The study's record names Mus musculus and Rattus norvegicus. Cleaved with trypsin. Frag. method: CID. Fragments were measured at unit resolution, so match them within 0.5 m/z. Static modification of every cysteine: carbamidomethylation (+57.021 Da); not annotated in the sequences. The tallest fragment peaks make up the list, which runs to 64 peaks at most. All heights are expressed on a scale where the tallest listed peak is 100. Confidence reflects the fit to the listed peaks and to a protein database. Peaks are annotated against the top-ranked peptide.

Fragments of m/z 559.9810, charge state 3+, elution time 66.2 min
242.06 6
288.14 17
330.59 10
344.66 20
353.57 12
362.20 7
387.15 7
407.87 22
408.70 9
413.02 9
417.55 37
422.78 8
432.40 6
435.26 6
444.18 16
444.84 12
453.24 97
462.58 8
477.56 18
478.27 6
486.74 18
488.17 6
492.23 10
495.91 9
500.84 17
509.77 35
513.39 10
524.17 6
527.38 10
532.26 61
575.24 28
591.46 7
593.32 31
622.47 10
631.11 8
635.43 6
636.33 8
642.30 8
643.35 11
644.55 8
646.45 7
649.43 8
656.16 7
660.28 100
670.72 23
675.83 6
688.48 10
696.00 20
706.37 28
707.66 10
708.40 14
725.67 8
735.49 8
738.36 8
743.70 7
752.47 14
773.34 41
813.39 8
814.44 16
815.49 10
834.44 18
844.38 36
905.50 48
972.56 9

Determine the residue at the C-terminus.
Arginine, symbol R.

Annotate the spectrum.
y2+	288.14
y5++	330.59
b3-NH3+	362.20
y6++	387.15
b7++	417.55
y7++	422.78
b8-H2O++	444.18
b8++	453.24
y8++	486.74
b4+	492.23
b9-H2O++	500.84
b9++	509.77
y4+	532.26
b5+	593.32
b11-H2O++	622.47
y5-H2O+	642.30
y5+	660.28
b12++	696.00
b6+	706.37
b13++	752.47
y6+	773.34
b7+	834.44
y7+	844.38
b8+	905.50
y8+	972.56

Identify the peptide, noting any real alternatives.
{"HLQLTIQALQDELR": "high"}

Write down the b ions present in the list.
b4, b5, b6, b7, b8, b9, b12 and b13.

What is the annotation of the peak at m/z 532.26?
For m/z 532.26, the assignment is y4+: the last 4 residues (DELR), charge 1+.

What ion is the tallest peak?
The ion y5+ accounts for m/z 660.28: the last 5 residues (QDELR), charge 1+.

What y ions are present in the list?
y2, y4, y5, y6, y7 and y8.